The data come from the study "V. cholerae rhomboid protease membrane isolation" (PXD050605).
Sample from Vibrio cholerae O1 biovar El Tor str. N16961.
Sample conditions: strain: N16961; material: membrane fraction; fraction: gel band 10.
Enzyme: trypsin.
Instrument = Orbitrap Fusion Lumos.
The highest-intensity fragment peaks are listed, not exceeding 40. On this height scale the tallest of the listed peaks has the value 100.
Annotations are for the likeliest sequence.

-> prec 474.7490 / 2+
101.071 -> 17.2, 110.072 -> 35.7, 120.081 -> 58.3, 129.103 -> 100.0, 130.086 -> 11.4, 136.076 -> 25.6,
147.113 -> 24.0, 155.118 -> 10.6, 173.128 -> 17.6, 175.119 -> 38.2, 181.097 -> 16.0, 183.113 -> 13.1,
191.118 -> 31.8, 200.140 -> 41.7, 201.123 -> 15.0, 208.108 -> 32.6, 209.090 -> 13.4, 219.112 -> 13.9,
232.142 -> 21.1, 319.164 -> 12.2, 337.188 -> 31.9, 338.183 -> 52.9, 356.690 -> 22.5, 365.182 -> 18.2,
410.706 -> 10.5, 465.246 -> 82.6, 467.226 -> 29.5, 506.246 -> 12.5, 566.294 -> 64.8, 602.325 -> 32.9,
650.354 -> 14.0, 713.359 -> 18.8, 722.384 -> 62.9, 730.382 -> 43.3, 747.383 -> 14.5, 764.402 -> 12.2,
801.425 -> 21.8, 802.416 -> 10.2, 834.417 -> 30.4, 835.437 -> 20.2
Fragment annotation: imm(F) (120.08), y6 (730.38), y1 (175.12), y5 (602.33), a2 (191.12), y6-18^2 (356.69), y7 (801.43), y2 (232.14), y6-17 (713.36), imm(Q) (101.07), b2 (219.11)
Best match: FAQEQLGR
Est. probability: 99%
Modified residues: none
Monoisotopic mass: 947.4825 Da
Precursor mass error: +1.0 ppm
Cleavages seen: 5 of 7
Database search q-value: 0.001
From protein: 3-ketoacyl-CoA thiolase (fadI, Q9KT59)
Protein positions: 361-368
Taxon: Vibrio cholerae
Neutral mass: 947.483 Da
Order taken from the database: E4-L6